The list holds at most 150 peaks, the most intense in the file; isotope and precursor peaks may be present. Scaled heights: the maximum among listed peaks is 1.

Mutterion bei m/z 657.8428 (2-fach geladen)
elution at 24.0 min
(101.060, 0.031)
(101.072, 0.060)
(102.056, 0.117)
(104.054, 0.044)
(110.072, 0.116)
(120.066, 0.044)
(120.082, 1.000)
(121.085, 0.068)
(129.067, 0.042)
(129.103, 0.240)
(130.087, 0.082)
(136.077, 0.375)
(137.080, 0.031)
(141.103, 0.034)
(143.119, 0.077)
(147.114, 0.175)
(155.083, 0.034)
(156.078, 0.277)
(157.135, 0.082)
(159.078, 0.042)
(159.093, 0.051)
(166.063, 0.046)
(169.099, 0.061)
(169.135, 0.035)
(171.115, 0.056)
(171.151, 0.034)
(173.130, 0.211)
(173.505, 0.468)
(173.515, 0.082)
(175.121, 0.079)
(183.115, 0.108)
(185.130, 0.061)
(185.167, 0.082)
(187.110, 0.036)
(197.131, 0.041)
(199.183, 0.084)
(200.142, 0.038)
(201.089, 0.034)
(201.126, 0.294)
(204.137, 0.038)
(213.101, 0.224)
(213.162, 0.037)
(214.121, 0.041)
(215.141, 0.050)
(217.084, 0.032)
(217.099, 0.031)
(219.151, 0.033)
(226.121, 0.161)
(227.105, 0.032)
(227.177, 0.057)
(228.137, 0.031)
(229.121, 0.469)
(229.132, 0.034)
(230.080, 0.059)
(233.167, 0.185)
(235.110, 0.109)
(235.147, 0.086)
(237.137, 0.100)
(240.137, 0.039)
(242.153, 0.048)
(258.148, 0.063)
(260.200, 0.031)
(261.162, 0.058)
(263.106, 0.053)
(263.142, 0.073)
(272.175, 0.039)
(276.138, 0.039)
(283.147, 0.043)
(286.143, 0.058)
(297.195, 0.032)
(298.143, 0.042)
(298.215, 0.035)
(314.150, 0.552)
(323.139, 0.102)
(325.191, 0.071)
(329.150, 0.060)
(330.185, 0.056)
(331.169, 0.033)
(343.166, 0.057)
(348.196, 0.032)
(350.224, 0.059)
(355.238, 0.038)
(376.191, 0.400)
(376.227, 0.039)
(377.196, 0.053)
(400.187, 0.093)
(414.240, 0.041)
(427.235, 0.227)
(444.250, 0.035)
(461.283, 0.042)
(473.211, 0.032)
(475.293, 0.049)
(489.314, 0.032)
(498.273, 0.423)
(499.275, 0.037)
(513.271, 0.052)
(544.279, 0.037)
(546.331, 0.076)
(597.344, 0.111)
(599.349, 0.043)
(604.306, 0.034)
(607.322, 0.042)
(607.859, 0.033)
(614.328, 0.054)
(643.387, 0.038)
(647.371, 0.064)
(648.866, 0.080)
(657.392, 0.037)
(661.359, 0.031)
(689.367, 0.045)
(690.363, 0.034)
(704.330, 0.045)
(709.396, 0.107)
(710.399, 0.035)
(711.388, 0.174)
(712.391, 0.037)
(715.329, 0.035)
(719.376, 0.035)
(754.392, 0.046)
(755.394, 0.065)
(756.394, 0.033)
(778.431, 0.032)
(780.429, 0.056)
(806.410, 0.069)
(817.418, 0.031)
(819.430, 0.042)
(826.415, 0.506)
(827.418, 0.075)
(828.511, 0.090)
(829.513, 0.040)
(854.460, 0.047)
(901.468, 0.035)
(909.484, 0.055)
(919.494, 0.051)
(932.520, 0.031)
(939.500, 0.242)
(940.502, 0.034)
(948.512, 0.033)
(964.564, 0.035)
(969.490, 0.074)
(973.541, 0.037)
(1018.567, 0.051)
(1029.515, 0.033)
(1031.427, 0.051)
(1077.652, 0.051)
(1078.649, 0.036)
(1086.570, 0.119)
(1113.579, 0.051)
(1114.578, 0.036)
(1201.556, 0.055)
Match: LDFLDNVAITGH
Reliability: 99%
Competing matches: none found
Chemical formula: C59H91N15O19 | Precursor error: +7.2 ppm | Matched intensity: 50% | Protein match: S-formylglutathione hydrolase (YJL068C, P40363) | Protein's organism: Saccharomyces cerevisiae | Observed mass: 1313.671 Da | Stretches of unproven order: L1-D2
Peak assignments: 110.072 -> imm(H) | 120.082 -> imm(F) | 121.085 -> imm(F) M+1 | 143.119 -> VA-CO internal | 156.078 -> y1 | 157.135 -> AI-CO internal | 159.078 -> TG internal | 171.115 -> VA internal | 185.130 -> AI internal | 197.131 -> IT-H2O internal | 201.126 -> a2 | 213.101 -> y2 | 214.121 -> NV internal | 215.141 -> IT internal | 229.121 -> b2 | 230.080 -> DN internal | 233.167 -> FL-CO internal | 235.110 -> DF-CO internal | 261.162 -> FL internal | 263.106 -> DF internal | 314.150 -> y3 | 329.150 -> DNV internal | 343.166 -> LDN internal | 348.196 -> a3 | 376.191 -> b3 | 377.196 -> b3 M+1 | 400.187 -> DNVA internal | 427.235 -> y4 | 498.273 -> y5 | 499.275 -> y5 M+1 | 597.344 -> y6 | 604.306 -> b5 | 711.388 -> y7 | 712.391 -> y7 M+1 | 817.418 -> b7 | 826.415 -> y8 | 827.418 -> y8 M+1 | 939.500 -> y9 | 940.502 -> y9 M+1 | 1086.570 -> y10

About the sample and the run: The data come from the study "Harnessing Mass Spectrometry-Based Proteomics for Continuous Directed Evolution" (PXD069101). The sample comes from Saccharomyces cerevisiae. Sample details: method: nano C18 LC, Orbitrap Fusion DDA, label-free. The proteins had been digested by trypsin. Fragmentation method: HCD.